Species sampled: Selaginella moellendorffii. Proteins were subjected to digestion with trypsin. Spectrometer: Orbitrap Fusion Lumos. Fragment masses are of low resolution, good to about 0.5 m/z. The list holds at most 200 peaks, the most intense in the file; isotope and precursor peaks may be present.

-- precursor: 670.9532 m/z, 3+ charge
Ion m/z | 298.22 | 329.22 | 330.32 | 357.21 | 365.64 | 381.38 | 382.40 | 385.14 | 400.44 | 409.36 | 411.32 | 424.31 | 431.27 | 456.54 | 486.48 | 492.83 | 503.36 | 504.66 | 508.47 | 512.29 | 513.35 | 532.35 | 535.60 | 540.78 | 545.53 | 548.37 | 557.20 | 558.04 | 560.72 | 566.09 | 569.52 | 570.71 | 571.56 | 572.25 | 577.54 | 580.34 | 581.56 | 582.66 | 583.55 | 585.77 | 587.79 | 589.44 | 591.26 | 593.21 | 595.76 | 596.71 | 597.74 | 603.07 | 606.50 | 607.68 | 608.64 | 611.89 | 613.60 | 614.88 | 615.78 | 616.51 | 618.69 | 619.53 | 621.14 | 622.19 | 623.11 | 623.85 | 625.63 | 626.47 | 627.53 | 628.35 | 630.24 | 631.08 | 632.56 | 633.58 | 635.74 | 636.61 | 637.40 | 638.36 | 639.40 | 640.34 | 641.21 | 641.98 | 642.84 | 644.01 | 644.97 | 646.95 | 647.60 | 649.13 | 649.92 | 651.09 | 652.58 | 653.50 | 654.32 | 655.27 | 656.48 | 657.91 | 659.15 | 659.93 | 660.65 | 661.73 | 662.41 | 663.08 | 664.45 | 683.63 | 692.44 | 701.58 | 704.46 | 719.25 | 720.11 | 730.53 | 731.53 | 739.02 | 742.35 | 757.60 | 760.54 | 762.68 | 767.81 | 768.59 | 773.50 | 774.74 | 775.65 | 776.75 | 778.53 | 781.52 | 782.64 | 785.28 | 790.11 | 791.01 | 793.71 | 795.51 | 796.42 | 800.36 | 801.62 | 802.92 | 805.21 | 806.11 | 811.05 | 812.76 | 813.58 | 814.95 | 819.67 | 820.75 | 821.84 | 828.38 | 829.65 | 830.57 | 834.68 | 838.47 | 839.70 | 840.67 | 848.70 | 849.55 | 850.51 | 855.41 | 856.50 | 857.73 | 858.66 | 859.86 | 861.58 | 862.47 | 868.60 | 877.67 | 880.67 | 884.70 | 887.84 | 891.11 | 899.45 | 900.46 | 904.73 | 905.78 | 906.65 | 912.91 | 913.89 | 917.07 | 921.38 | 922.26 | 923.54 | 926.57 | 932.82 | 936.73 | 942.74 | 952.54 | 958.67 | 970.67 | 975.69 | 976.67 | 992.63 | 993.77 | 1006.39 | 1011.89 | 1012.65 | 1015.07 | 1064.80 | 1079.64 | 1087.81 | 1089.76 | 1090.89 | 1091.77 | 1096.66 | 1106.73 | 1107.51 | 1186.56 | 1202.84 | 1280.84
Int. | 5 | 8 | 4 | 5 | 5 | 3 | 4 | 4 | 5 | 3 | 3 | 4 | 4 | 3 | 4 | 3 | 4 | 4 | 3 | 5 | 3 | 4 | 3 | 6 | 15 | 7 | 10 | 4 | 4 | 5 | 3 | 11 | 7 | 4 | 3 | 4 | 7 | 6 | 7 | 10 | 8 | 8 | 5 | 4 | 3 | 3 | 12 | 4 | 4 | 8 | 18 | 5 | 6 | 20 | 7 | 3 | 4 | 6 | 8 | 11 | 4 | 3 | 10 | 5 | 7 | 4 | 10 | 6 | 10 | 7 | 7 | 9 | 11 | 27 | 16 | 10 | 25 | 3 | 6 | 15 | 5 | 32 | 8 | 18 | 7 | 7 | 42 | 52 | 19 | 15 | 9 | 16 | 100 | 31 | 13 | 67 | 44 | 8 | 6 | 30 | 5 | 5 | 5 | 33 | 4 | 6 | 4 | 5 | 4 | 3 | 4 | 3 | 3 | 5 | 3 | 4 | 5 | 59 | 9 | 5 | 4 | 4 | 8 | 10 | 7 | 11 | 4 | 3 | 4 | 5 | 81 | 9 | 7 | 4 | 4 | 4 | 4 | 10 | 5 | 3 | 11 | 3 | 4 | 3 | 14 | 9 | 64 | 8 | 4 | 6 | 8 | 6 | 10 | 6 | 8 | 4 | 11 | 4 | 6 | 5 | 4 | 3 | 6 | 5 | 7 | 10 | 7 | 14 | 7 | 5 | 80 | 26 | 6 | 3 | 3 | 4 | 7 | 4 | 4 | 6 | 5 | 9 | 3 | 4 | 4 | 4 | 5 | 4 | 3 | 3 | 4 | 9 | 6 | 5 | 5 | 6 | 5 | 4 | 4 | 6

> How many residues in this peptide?
Length: 19 residues.

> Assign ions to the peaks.
557.20 b(6)-H2O, 558.04 b(6)-H2O iso1, 597.74 y(10)^2, 630.24 y(5)-H2O, 683.63 y(12)^2, 719.25 y(13)^2, 776.75 y(14)^2, 805.21 y(15)^2, 848.70 y(16)^2, 868.60 b(17)^2, 912.91 y(17)^2

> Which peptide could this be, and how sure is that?
EGESGDATAMEGVEEKDEK (99%)